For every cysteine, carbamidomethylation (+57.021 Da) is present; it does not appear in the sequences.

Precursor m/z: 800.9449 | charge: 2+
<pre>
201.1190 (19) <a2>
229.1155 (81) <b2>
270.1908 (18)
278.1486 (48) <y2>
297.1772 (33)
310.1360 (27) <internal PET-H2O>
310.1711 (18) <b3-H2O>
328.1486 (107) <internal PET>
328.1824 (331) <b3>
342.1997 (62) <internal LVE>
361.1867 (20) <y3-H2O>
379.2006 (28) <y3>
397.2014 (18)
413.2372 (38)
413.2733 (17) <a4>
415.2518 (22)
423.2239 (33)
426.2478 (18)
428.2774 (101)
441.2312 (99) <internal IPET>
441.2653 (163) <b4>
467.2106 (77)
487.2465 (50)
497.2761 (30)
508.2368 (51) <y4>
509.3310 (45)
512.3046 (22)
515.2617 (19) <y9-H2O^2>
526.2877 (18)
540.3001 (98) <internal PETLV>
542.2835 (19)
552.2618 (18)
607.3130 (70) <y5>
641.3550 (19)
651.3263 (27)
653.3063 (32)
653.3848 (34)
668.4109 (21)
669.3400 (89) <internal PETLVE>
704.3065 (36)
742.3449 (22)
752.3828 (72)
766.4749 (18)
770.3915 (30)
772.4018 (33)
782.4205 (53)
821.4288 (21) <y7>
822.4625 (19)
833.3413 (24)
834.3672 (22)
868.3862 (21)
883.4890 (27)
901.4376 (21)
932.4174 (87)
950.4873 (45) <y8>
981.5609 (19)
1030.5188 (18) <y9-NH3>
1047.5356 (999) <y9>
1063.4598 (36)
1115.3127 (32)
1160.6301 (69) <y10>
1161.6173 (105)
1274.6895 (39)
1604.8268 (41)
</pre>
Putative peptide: DLVLIPETLVETMK, 99%
PTMs: none
Molecular formula: C72H125N15O23S
Mass error: -2.6 ppm
Bonds covered: 10 of 13
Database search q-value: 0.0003
Protein: SPATA31 subfamily H member 1 (Spata31h1, A0A1W2P6U8)
Residues: 858-871
Measured neutral mass: 1599.875 Da
Order taken from the database: D1-L2, T8-L9, M13-K14

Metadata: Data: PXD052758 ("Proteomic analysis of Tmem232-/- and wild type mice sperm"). The sample originates from Mus musculus. Conditions of this sample: material: sperm from caudal epididymis; time: 8 weeks old; multiplexed genotypes: Tmem232 knockout and wild type. Digestion of the proteins employed trypsin. Acquired on timsTOF Pro. The software merged each recognised isotope cluster into one peak at charge 1.